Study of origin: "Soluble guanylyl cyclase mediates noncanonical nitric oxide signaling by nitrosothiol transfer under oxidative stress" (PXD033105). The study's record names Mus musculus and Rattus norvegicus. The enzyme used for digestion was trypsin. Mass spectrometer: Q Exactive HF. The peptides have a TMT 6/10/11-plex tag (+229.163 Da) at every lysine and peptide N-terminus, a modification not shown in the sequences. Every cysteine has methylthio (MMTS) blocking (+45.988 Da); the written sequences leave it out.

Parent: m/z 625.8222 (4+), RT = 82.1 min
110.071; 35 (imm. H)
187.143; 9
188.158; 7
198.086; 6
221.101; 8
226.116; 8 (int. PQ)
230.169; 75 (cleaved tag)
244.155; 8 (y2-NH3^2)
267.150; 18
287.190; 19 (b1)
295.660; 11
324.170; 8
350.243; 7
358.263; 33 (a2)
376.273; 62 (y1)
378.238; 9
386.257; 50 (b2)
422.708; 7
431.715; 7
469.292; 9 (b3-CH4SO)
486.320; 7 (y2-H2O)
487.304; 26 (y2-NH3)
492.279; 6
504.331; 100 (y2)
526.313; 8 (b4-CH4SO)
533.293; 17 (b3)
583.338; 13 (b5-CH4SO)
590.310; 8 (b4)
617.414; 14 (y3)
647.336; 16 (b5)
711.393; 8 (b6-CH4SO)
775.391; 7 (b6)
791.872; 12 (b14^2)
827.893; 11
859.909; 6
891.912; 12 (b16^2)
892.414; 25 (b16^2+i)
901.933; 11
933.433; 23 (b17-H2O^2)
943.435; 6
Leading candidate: GVM(+15.99)GGQSAGPQHTEAETIQK
ID confidence: almost certain
Molecular formula: C99[13C]8H176N28[15N]2O36S | Theoretical neutral mass: 2499.2793 Da | Precursor error: -7.8 ppm | Bond coverage: 11 of 19 | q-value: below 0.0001 | Measured neutral mass: 2499.260 Da | Residues the ladder does not order: S7-E14, A15-E16